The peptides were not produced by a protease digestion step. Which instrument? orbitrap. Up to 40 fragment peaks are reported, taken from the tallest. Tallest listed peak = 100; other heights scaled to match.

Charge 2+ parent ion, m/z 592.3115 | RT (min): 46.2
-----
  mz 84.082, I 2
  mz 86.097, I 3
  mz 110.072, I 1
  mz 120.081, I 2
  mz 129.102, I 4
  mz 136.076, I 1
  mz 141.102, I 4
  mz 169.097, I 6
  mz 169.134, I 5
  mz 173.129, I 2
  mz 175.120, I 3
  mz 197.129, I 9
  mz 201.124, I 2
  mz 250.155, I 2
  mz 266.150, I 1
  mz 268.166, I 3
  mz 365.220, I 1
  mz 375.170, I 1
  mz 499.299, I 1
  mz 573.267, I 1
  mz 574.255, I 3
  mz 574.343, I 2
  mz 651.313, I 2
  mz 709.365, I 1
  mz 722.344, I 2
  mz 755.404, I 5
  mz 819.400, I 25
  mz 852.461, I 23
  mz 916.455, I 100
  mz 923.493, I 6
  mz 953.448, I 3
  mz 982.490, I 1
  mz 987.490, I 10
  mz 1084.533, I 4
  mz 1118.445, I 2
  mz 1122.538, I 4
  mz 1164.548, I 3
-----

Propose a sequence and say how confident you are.
VPAPPASIM(+15.99)ER 99%

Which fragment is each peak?
86.097: L/I immonium, 141.102: internal-PA-CO, 169.097: internal-PA, 169.134: a2, 173.129: internal-SI-CO, 175.120: y1, 197.129: b2, 201.124: internal-SI, 250.155: b3-H2O, 266.150: internal-PAP, 268.166: b3, 365.220: b4, 651.313: y5, 722.344: y6, 755.404: y7-CH4SO, 819.400: y7, 852.461: y8-CH4SO, 916.455: y8, 923.493: y9-CH4SO, 987.490: y9, 1084.533: y10